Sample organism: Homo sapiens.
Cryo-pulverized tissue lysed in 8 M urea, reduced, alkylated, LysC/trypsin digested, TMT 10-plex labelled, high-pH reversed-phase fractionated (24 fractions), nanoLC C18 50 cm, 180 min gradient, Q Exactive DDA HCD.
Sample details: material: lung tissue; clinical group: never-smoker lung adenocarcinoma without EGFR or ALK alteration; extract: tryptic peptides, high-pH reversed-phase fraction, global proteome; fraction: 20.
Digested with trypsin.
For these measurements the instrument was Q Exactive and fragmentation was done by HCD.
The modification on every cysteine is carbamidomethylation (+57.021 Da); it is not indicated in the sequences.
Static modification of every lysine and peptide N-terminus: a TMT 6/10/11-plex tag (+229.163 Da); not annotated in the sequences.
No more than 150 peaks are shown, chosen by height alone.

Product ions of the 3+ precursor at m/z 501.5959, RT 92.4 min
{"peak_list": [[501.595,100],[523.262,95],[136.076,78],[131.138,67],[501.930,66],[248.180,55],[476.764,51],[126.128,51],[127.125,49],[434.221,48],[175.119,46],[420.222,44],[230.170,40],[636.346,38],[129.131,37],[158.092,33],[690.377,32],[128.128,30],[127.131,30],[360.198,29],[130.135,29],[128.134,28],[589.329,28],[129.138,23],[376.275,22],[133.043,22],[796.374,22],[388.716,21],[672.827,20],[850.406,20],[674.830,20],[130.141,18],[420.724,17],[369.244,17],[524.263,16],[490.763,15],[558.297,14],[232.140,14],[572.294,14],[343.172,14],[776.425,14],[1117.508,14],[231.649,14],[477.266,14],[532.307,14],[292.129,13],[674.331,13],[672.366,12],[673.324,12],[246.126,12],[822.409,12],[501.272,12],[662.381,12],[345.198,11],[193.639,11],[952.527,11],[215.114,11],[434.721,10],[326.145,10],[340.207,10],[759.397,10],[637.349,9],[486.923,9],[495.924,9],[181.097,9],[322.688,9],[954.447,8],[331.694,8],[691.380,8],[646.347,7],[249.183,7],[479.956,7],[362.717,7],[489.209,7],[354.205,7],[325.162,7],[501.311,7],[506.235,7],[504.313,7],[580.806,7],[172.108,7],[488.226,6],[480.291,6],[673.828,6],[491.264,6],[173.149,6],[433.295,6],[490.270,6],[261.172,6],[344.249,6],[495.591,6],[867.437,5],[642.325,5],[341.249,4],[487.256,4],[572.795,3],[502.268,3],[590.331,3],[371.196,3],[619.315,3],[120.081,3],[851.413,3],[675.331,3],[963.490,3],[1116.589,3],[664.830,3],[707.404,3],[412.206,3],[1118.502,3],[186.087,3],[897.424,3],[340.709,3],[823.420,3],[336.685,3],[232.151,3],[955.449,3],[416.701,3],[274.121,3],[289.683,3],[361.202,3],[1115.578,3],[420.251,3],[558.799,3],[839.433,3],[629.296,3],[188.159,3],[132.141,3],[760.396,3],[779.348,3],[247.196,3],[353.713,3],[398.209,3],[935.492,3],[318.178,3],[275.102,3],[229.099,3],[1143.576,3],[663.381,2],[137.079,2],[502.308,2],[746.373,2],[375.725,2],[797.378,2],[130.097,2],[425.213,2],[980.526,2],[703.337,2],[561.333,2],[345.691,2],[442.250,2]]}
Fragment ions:
175.119 y1
232.140 y2
360.198 y3
523.262 y4
636.346 y5
796.374 y6
897.424 y7
954.447 y8
1117.508 y9
193.639 b1(2+)
707.404 b4
354.205 b4(2+)
867.437 b5
434.221 b5(2+)
980.526 b6
490.763 b6(2+)
1143.576 b7
572.294 b7(2+)
664.830 b9(2+)
158.092 y1-NH3
215.114 y2-NH3
343.172 y3-NH3
506.235 y4-NH3
619.315 y5-NH3
779.348 y6-NH3
532.307 b2-NH3
589.329 b3-NH3
690.377 b4-NH3
345.198 b4-H2O(2+)
345.691 b4-NH3(2+)
850.406 b5-NH3
425.213 b5-H2O(2+)
963.490 b6-NH3
952.527 a6
495.591 parent-H2O(3+)
495.924 parent-NH3(3+)
501.595 parent(3+)
186.087 internal-QG
246.126 internal-CI-CO
274.121 internal-CI
292.129 internal-YQ
133.043 Imm-C(cam)
136.076 Imm-Y
230.170 whole tag
126.128 reporter ion
127.125 reporter ion
127.131 reporter ion
128.128 reporter ion
128.134 reporter ion
129.131 reporter ion
129.138 reporter ion
130.135 reporter ion
130.141 reporter ion
131.138 reporter ion
132.141 reporter ion+i
137.079 Imm-Y+i
361.202 y3+i
434.721 b5(2+)+i
491.264 b6(2+)+i
501.930 parent(3+)+i
502.268 parent(3+)+2i
524.263 y4+i
572.795 b7(2+)+i
590.331 b3-NH3+i
637.349 y5+i
691.380 b4-NH3+i
797.378 y6+i
851.413 b5-NH3+i
955.449 y8+i
1118.502 y9+i
Putative peptide: RYGTCIYQGR (prob. 99%)
Molecular formula: C62[13C]4H104N19[15N]O18S | Error: -0.3 ppm | Matched intensity: 67% | Neutral mass: 1501.766 Da